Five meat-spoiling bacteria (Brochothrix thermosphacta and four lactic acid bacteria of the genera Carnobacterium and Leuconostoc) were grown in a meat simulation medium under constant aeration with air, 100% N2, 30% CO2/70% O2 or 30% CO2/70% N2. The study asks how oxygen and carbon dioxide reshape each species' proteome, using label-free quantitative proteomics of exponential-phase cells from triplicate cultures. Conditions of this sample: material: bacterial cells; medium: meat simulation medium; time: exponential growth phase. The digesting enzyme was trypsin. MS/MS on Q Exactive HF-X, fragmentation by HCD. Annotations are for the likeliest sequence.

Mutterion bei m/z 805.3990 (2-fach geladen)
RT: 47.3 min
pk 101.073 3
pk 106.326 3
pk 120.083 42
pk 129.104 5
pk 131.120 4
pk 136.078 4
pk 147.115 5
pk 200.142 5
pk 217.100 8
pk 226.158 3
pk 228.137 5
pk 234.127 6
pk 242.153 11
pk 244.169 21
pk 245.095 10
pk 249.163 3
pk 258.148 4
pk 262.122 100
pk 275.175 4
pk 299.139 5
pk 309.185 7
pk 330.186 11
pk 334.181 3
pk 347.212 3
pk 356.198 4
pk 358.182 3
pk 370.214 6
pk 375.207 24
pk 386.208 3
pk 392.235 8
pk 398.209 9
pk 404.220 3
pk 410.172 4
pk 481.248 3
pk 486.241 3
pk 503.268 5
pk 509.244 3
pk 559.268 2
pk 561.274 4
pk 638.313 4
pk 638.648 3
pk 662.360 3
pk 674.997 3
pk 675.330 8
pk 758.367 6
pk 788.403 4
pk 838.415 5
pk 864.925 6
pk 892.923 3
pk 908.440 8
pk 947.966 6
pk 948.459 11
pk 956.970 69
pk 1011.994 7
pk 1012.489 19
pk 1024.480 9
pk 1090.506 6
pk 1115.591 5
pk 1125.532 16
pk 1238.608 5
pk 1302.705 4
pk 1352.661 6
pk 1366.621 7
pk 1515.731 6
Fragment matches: 147.12 y1, 244.17 y2, 559.27 b4, 1090.51 b9, 1366.62 b11, 129.10 y1-H2O, 226.16 y2-H2O, 638.31 b5-H2O, 120.08 immonium F
Potential peptides:
- RWSEPATFDFEPK - 0.90
Chemical formula: C75H104N18O22
Theoretical neutral mass: 1608.7573 Da
Precursor error: +16.3 ppm
Matched intensity: 16%
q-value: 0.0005
Observed mass: 1608.783 Da
Residues the ladder does not order: R1-E4, P5-D9, F10-E11